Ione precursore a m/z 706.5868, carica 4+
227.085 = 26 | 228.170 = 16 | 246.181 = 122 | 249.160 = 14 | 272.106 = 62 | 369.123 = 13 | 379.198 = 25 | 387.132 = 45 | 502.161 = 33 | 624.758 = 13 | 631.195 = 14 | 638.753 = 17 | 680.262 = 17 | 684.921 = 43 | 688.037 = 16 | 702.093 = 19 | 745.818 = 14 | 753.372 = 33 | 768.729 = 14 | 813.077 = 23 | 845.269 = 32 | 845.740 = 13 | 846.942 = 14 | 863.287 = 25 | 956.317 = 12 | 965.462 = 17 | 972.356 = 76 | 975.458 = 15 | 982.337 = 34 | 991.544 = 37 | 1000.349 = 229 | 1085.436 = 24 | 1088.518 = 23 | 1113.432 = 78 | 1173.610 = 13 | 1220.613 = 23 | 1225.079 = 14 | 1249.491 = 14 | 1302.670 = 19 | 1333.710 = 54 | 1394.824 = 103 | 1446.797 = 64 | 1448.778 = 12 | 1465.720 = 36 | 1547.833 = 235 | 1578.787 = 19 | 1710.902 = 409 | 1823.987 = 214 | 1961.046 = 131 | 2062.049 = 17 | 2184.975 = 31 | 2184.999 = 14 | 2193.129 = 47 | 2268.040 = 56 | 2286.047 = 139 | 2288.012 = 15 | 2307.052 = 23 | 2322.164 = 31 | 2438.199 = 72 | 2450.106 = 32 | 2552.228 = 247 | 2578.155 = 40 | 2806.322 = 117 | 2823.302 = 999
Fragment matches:
246.181 → y2 +VK
753.372 → y6
965.462 → y8 +PD
1220.613 → y10 +VR
1333.710 → y11 +I
1446.797 → y12 +L
1547.833 → y13 +T
1710.902 → y14 +Y
1823.987 → y15 +L
1961.046 → y16 +H
688.037 → y17³⁺ +T
2193.129 → y18 +M
2322.164 → y19 +E
813.077 → y20³⁺ +D
2552.228 → y21 +D
272.106 → b2 +C[+39.9949]K
387.132 → b3 +D
502.161 → b4 +D
631.195 → b5 +E
863.287 → b7 +MT
1000.349 → b8 +H
1113.432 → b9 +L
638.753 → b10²⁺ +Y
745.818 → b12²⁺ +TL
2184.999 → b18
2286.047 → b19 +T
2578.155 → b21 +YE
228.170 → y2-H2O
846.942 → y14-H2O²⁺
369.123 → b3-H2O
845.269 → b7-H2O
982.337 → b8-H2O
680.262 → b11-H2O²⁺
2268.040 → b19-H2O
972.356 → a8
1085.436 → a9
702.093 → parent-H2O⁴⁺
Leading candidate: C[+39.9949]KDDEMTHLYTLIVRPDNTYEVK
Assignment confidence: more likely than not

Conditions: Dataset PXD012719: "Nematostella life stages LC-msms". The sample comes from Nematostella vectensis. For digestion, trypsin was used. Data were collected on Q Exactive. Processing: isotope clusters collapsed and converted to charge 1; other peaks left as measured.